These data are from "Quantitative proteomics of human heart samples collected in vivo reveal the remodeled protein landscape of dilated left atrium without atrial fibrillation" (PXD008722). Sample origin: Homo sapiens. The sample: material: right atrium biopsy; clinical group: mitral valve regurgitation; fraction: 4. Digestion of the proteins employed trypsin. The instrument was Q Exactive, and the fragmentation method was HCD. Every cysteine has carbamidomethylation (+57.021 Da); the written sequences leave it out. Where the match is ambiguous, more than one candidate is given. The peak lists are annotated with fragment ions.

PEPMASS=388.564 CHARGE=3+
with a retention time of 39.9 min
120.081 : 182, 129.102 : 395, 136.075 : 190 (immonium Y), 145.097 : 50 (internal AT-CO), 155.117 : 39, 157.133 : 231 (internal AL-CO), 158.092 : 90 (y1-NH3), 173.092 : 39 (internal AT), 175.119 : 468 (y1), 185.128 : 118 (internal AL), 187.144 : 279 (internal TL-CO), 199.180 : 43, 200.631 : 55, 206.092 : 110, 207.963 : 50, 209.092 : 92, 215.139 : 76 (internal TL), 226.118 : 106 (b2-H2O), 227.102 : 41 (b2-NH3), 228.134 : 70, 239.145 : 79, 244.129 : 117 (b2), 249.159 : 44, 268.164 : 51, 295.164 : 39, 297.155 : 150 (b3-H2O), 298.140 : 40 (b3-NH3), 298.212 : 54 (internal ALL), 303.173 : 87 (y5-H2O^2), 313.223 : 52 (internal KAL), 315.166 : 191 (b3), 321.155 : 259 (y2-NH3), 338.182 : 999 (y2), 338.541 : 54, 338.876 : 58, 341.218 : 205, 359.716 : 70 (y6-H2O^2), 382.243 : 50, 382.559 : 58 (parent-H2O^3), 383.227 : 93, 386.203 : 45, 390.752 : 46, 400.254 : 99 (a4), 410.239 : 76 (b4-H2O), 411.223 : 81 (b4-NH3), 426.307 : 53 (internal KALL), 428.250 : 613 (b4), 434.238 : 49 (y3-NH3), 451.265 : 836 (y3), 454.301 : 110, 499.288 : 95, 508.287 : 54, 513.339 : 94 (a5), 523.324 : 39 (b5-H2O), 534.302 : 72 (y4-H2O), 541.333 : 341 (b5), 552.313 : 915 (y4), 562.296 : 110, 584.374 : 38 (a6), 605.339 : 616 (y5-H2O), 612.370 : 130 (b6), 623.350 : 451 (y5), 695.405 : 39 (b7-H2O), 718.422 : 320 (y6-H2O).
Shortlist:
#1 DKALLATLYR - 99%
Mods: none; Formula: C53H90N14O15; Calculated monoisotopic mass: 1162.6710 Da; Intensity explained: 80%; Protein match: Protein unc-45 homolog B (UNC45B, Q8IWX7); Species: Homo sapiens; Measured neutral mass: 1162.670 Da; Residues the ladder does not order: D1-K2